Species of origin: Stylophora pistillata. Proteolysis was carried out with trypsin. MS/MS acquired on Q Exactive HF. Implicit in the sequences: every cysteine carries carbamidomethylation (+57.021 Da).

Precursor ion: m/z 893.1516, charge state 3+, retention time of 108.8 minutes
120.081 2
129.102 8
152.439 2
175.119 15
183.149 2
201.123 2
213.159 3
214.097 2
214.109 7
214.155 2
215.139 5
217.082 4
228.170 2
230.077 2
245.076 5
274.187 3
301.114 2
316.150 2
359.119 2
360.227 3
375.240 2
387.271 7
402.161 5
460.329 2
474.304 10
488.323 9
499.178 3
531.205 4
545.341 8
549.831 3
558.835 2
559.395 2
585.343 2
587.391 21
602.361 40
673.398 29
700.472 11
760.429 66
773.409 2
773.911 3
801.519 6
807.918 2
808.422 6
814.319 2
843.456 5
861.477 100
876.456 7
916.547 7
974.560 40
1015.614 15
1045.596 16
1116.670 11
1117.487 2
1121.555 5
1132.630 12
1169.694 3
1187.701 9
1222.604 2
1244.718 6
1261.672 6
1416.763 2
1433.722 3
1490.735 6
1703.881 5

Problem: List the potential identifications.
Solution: KVFIVLTDVTAGGN(+0.98)ESAITSAGASLVR 0.98

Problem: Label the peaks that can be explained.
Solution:
120.081	F immonium
175.119	y1
201.123	internal VT
213.159	internal IV
215.139	internal LT
217.082	internal TD
228.170	b2
230.077	internal GGN(+0.98)
245.076	internal N(+0.98)E
274.187	y2
301.114	internal AGGN(+0.98)
316.150	internal TDV
359.119	internal GGN(+0.98)E
360.227	internal VFI
375.240	b3
387.271	y3
460.329	a4
474.304	y4
488.323	b4
545.341	y5
549.831	b10-H2O++
558.835	b10++
559.395	a5
587.391	b5
602.361	y6
673.398	y7
700.472	b6
760.429	y8
773.409	b15++
773.911	b15++ M+1
801.519	b7
807.918	b16-H2O++
861.477	y9
916.547	b8
974.560	y10
1015.614	b9
1045.596	y11
1116.670	b10
1132.630	y12
1169.694	b11-H2O
1187.701	b11
1244.718	b12
1261.672	y13
1416.763	b14
1433.722	y15
1490.735	y16
1703.881	b17

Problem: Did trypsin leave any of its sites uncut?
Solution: Number missed: 1, directly after K1.

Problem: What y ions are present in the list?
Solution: y1, y2, y3, y4, y5, y6, y7, y8, y9, y10, y11, y12, y13, y15 and y16.

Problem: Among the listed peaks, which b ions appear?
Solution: b2, b3, b4, b5, b6, b7, b8, b9, b10, b11, b12, b14, b15 and b17.